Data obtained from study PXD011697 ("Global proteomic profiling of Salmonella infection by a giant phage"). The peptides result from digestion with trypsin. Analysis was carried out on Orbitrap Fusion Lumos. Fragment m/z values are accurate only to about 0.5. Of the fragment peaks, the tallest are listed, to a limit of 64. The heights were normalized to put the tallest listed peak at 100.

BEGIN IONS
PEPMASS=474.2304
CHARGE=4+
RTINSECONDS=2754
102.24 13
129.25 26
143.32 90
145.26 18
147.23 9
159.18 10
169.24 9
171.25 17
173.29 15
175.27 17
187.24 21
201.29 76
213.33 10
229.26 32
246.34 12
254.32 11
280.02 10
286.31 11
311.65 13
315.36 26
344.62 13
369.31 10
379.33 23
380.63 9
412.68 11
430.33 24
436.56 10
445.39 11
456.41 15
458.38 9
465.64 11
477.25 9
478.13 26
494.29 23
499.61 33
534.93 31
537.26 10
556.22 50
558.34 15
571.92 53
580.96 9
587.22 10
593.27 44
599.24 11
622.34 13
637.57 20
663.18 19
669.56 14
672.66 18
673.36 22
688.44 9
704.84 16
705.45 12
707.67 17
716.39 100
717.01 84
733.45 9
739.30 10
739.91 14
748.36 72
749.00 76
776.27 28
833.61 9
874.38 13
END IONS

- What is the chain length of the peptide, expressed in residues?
  Peptide length = 17 residues.

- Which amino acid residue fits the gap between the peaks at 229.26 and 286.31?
  Gap 57.05: glycine (G), residue mass 57.02.

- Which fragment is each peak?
    175.27 y_1
  201.29 a_2
  229.26 b_2
  286.31 b_3
  379.33 y_3
  477.25 y_8(2+) or y_4-17
  494.29 y_4
  499.61 y_13(3+)
  534.93 y_9(2+)
  556.22 y_15(3+)
  622.34 y_5
  669.56 y_11(2+)
  704.84 y_12(2+)
  748.36 y_13(2+)
  833.61 y_15(2+)

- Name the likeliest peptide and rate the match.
  - VEGISALRDESDKDGM[Oxidation]R 99%

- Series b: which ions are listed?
  b2 and b3.

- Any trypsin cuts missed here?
  2 skipped, after R8 and K13.